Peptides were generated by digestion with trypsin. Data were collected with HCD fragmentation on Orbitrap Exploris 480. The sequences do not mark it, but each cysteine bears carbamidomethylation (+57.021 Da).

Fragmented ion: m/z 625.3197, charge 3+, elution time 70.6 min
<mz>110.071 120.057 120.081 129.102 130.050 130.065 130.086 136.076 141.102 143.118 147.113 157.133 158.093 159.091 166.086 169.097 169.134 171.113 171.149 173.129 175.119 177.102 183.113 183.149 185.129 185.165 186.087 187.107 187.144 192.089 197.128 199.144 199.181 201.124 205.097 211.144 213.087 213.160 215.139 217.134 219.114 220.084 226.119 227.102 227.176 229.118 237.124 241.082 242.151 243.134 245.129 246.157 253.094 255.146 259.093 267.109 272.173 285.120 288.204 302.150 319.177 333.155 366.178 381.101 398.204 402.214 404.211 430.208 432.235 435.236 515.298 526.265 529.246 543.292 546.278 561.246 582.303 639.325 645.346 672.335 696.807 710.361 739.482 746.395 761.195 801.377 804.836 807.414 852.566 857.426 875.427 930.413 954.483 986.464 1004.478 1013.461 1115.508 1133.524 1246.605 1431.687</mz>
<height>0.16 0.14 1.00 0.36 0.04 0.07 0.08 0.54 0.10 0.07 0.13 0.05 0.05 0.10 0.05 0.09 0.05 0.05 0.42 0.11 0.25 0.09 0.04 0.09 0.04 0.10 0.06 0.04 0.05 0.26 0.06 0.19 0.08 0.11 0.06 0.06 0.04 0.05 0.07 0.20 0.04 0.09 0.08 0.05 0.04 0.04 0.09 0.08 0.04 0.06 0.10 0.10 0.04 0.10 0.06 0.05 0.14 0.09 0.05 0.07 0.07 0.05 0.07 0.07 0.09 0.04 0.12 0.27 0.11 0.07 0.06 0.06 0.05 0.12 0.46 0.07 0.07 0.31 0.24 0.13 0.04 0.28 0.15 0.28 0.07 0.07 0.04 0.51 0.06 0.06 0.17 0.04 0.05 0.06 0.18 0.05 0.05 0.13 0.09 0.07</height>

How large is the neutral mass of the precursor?
That works out to 1872.937 Da: (m/z − 1.00728) × 3.

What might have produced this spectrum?
VVPFGQLEEETVNWAR
Estimated confidence: secure, 99%

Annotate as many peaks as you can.
  120.081 Imm-F
  158.093 y(1)-NH3
  159.091 Imm-W
  171.149 a(2)
  175.119 y(1)
  199.144 b(2)
  246.157 y(2)
  302.150 internal PFG
  333.155 internal FGQ
  430.208 internal PFGQ
  432.235 y(3)
  529.246 y(4)-NH3
  543.292 internal PFGQL
  546.278 y(4)
  645.346 y(5)
  672.335 internal PFGQLE
  746.395 y(6)
  857.426 y(7)-H2O
  986.464 y(8)-H2O
  1004.478 y(8)
  1115.508 y(9)-H2O
  1133.524 y(9)
  1246.605 y(10)
  1431.687 y(12)

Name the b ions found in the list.
b2.